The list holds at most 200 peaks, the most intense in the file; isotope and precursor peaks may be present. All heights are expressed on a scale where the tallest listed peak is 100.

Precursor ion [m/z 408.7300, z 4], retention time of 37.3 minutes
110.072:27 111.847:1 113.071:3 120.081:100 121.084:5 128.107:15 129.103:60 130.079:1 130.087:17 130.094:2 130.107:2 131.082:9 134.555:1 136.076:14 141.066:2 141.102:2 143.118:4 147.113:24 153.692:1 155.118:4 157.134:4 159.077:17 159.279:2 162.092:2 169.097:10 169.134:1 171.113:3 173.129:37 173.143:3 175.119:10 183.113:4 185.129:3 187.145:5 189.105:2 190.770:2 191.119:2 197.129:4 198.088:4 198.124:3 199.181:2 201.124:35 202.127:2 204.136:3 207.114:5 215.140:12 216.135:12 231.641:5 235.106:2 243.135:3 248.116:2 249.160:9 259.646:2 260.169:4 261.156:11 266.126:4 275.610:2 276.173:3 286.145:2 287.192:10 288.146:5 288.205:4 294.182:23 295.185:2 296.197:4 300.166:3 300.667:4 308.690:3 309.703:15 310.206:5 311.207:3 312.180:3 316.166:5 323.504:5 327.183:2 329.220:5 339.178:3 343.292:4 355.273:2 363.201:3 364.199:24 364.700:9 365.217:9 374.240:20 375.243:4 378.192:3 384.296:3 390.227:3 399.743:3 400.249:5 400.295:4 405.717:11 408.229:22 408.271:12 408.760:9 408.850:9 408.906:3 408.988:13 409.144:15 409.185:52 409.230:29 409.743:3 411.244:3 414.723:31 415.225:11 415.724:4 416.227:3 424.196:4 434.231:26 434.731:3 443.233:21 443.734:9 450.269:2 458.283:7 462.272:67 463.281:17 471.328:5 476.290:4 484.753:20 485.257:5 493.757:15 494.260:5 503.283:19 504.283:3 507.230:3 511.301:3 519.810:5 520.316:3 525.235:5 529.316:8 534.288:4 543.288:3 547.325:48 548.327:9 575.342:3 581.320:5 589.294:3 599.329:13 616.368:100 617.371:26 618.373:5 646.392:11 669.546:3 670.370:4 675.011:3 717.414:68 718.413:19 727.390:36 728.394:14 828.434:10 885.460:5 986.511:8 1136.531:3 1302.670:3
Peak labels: 120.081 imm(F); 462.272 y4; 129.103 y1-H2O; 547.325 b5; 173.129 internal-VT-CO; 727.390 y7; 201.124 internal-VT; 414.723 y8++; 110.072 imm(H); 434.231 y9-H2O++; 364.199 y7++; 147.113 y1; 294.182 y2; 443.233 y9++; 484.753 y10-H2O++; 130.087 y1-NH3; 159.077 internal-TG; 493.757 y10++; 728.394 y7 isotope; 599.329 y5; 216.135 internal-SK; 415.225 y8++ isotope; 405.717 y8-H2O++; 646.392 b6; 169.097 internal-PA; 828.434 y8; 364.700 y7++ isotope; 365.217 y3; 443.734 y9++ isotope; 131.082 internal-TG-CO; 548.327 b5 isotope; 529.316 b5-H2O; 986.511 y10; 231.641 y4++; 329.220 internal-SKI; 121.084 imm(F) isotope; 207.114 a2; 316.166 internal-PAF; 485.257 y10-H2O++ isotope; 494.260 y10++ isotope; 885.460 y9; 670.370 y6; 143.118 internal-AV-CO; 157.134 internal-IA-CO; 183.113 y3++; 476.290 b4; 415.724 y8++ 2nd isotope; 266.126 internal-GAH; 534.288 y11-H2O++; 171.113 internal-AV; 300.166 y5++; 416.227 y8++ 3rd isotope; 276.173 y2-H2O; 311.207 internal-SKI-H2O; 543.288 y11++; 243.135 y7+++; 185.129 internal-IA; 434.731 y9-H2O++ isotope; 198.124 internal-SK-H2O; 363.201 b3; 141.066 internal-TG-H2O; 295.185 y2 isotope; 235.106 b2; 202.127 internal-VT isotope; 141.102 internal-PA-CO
Leading candidate: FSKIAVTGTGAHPAFK
Match probability: 99%
Mods: none
Theoretical neutral mass: 1630.8831 Da
Error: +4.8 ppm
Share of listed intensity explained: 55%
Source protein: Glutathione peroxidase 7 (GPX7, Q96SL4)
Species: Homo sapiens
Observed mass: 1630.891 Da

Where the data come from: organism=Homo sapiens. Fragmentation type: HCD.